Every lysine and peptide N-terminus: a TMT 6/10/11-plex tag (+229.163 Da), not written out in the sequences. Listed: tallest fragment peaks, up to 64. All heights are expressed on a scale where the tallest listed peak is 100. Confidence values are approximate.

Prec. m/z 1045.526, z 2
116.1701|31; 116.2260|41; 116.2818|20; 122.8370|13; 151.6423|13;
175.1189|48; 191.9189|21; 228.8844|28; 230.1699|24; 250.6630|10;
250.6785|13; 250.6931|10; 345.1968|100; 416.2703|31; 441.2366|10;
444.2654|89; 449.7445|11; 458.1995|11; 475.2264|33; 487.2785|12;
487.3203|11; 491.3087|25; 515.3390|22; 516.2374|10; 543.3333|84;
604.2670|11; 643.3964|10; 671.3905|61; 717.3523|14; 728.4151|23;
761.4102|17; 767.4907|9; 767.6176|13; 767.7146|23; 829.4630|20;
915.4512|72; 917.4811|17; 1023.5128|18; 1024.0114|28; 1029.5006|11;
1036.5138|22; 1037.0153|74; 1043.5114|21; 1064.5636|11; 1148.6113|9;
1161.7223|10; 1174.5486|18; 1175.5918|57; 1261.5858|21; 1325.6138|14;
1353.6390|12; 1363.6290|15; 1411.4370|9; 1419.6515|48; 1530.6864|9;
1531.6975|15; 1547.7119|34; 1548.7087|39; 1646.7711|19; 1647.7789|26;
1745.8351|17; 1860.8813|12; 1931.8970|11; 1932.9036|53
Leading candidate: DVVQGTSMQPTLENGER
Probability correct: 99%
PTMs: only the fixed ones
Formula: C83[13C]4H145N24[15N]O32S
Calculated monoisotopic mass: 2089.0313 Da
Cleavages seen: 13 of 16
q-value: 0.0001
Measured neutral mass: 2089.037 Da
Residues the ladder does not order: P10-T11, N14-E16
Fragment annotation:
345.1968	b1
444.2654	b2
543.3333	b3
1037.0153	precursor-NH3 2+
915.4512	y8
671.3905	b4
1175.5918	b9
1419.6515	y13
175.1189	y1
1548.7087	y14 M+1
1547.7119	y14
475.2264	y4
416.2703	a2
1647.7789	y15 M+1
230.1699	whole tag
728.4151	b5
515.3390	a3
1036.5138	precursor-H2O 2+
1043.5114	y9
1261.5858	y11
829.4630	b6
1646.7711	y15
1174.5486	y10
1745.8351	y16
1531.6975	y14-NH3 M+1
717.3523	y6
458.1995	y4-NH3
604.2670	y5
643.3964	a4
441.2366	internal PTLE
1530.6864	y14-NH3

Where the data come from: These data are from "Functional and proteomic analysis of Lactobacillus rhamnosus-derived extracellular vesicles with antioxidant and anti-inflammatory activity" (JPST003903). The sample was sourced from Lacticaseibacillus rhamnosus. Experimental condition: strain: BS-Pro-8 (KCTC 15876BP); material: bacterial vesicles (extracellular vesicles and cell-derived vesicles, pooled); method: TMT 6-plex, nano-LC C18, Orbitrap Exploris 480; tmt channels: extracellular vesicles and cell-derived vesicles. Cleaved with trypsin. The experiment used HCD for fragmentation.